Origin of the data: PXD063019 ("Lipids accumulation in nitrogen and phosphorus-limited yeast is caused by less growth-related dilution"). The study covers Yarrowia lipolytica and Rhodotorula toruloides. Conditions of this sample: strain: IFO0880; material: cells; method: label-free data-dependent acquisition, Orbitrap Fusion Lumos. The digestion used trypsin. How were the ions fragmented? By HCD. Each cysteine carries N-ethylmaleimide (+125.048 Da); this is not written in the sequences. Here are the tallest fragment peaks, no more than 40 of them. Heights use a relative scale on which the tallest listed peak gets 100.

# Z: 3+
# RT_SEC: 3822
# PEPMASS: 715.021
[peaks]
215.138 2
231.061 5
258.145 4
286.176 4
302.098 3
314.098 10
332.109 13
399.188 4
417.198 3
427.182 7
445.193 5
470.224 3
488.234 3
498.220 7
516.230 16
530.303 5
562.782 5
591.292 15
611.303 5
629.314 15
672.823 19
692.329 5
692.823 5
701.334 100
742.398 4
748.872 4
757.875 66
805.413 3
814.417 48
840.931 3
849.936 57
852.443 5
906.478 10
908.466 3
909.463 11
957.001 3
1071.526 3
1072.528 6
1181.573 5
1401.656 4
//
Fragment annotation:
215.138  internal TL
231.061  b2
286.176  internal TLA
314.098  b3-18
332.109  b3
417.198  a4
427.182  b4-18
445.193  b4
488.234  a5
498.220  b5-18
516.230  b5
530.303  y5
562.782  y11(2+)
591.292  y12(2+)
611.303  b6-18
629.314  b6
672.823  y13(2+)
692.329  y14-18(2+)
692.823  y14-17(2+)
701.334  y14(2+)
742.398  b7
748.872  y15-18(2+)
757.875  y15(2+)
805.413  y16-18(2+)
814.417  y16(2+)
840.931  y17-18(2+)
849.936  y17(2+)
852.443  y8
906.478  y18(2+)
909.463  y9
957.001  y19(2+)
1181.573  y12
1401.656  y14
Candidates, best first:
  N[Deamidated]DTLALIGYGSQGHGQGLNAR (prob. 98%)
Share of listed intensity explained: 95%
Bond coverage: 12 of 20
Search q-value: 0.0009
Observed mass: 2142.041 Da
Residues whose order the peaks leave open: N1-D2, S11-Q12, H14-Q16, G17-R21